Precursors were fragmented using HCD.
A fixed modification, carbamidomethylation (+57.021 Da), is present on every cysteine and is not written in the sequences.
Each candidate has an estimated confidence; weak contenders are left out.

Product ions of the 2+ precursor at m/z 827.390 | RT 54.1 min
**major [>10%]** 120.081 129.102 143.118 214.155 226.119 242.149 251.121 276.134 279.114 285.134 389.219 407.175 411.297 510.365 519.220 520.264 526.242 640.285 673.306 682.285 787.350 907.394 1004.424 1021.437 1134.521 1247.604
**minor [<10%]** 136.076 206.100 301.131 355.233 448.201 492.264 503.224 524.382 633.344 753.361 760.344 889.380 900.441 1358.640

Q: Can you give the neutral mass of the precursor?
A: The value is 1652.765 Da, the product of (m/z − 1.00728) and 2.

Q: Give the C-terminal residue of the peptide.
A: It is glutamate (E).

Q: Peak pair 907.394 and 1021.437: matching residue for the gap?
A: The gap is 114.043, which matches asparagine (N), residue mass 114.043.

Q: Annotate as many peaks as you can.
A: {"519.220": "y4", "682.285": "y5 +Y", "907.394": "y7 +PQ", "1021.437": "y8 +N", "1134.521": "y9 +I", "1247.604": "y10 +L", "279.114": "b2 +MF", "407.175": "b3 +Q", "520.264": "b4 +L", "633.344": "b5 +I", "889.380": "y7-H2O", "1358.640": "y11-NH3", "753.361": "y12-NH3++", "251.121": "a2", "492.264": "a4", "214.155": "QL-CO internal", "226.119": "PQ internal", "242.149": "QL internal", "276.134": "FQ internal", "285.134": "HF internal", "301.131": "YH internal", "355.233": "QLI internal", "389.219": "FQL internal", "448.201": "YHF internal", "503.224": "NPQY internal", "526.242": "PQYH internal", "673.306": "PQYHF internal", "760.344": "PQYHFS internal", "120.081": "imm F", "136.076": "imm Y"}

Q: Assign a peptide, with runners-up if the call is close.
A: MFQLINPQYHFSE
Assignment confidence: 0.99
Other possibilities: none in contention

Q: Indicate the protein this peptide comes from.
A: Glypican-6 (GPC6, Q9Y625), residues 172 to 184.

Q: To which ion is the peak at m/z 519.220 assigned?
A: m/z: 519.220 | Ion: y4 | Description: the last 4 residues (HFSE), charge 1+